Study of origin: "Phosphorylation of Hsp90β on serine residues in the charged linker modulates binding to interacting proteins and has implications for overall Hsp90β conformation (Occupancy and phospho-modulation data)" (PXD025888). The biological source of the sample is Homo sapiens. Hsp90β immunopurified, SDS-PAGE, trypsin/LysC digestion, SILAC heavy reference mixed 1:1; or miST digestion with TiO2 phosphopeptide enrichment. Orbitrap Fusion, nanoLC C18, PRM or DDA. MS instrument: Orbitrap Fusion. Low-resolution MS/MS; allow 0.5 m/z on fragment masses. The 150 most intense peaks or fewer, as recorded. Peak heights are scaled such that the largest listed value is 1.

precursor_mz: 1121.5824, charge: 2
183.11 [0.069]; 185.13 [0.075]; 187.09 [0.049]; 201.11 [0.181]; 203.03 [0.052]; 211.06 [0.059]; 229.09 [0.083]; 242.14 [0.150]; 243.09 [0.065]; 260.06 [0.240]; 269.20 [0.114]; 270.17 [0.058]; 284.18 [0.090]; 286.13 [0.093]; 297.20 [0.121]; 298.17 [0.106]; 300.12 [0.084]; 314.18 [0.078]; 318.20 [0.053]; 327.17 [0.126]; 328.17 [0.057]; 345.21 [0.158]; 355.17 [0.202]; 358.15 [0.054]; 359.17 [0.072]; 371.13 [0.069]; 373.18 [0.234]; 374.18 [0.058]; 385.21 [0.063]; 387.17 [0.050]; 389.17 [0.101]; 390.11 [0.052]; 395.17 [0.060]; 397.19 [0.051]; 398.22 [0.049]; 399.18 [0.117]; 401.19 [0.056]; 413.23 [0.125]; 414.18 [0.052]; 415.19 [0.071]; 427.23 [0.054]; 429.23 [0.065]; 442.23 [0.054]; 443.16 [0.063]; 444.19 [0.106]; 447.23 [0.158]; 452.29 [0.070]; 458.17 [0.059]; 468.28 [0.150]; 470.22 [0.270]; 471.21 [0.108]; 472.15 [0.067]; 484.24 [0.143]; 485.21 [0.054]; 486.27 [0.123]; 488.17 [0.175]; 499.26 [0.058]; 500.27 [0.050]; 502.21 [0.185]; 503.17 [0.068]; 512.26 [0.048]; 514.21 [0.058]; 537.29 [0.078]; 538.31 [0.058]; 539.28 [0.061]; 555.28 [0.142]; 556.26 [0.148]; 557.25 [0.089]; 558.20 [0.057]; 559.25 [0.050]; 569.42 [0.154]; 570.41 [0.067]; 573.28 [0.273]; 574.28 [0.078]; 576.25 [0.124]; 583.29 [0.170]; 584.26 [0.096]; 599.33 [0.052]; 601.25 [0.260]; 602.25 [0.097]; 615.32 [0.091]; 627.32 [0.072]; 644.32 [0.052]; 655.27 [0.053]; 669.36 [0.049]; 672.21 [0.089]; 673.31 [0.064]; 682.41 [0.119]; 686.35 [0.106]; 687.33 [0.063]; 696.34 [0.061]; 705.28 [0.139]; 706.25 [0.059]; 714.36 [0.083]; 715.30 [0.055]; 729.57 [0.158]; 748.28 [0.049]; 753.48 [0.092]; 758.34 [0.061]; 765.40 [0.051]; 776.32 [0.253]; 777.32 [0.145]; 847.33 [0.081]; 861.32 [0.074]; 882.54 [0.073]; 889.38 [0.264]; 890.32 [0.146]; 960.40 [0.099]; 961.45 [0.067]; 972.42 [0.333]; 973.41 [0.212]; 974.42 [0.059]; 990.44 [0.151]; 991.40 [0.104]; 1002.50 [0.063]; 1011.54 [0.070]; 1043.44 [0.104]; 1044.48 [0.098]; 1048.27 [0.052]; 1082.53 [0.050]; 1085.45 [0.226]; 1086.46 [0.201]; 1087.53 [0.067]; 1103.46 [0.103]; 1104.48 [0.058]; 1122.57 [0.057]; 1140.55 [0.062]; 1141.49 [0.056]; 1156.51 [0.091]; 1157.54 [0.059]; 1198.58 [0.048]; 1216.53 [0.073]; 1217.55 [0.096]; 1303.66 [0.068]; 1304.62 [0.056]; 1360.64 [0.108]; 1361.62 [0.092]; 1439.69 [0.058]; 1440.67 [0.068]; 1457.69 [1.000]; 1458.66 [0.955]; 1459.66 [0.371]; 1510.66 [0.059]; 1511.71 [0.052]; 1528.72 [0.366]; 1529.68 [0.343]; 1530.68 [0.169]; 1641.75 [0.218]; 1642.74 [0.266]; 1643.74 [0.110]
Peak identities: y2 +SK[Label:13C(6)15N(2)] 242.14, y3 +L 355.17, y4 +I 468.28, y5 +T 569.42, y6 +L 682.41, y7 +A 753.48, y9 +EE 1011.54, y10 +E 1140.55, y11 +Y 1303.66, y12 +G 1360.64, y13 +P 1457.69, y13++ 729.57, y14 +A 1528.72, y15 +I 1641.75, b2 +EV 229.09, b5 +SDG 488.17, b6 +I 601.25, b7 +I 714.36, y13-H2O 1439.69, y13-NH3 1440.67, y14-H2O 1510.66, b2-H2O 211.06, b5-H2O 470.22, b6-H2O 583.29, b7-H2O 696.34, a2 201.11, a6 573.28, a7 686.35, b5-H2O iso1 471.21, y5 iso1 570.41, b6 iso1 602.25, y10 iso1 1141.49, y11 iso1 1304.62, y12 iso1 1361.62, y13 iso1 1458.66, y14 iso1 1529.68, y15 iso1 1642.74
Best match: EVSDGIIAPGYEEEALTILSK[Label:13C(6)15N(2)]
Estimated probability: 0.99
Modified residues: a heavy SILAC label on K21
Calculated monoisotopic mass: 2241.1508 Da
Precursor mass error: -0.2 ppm
Intensity explained: 39%
Bond coverage: 15 of 20
Source protein: Bifunctional purine biosynthesis protein ATIC (ATIC, P31939)
Observed mass: 2241.150 Da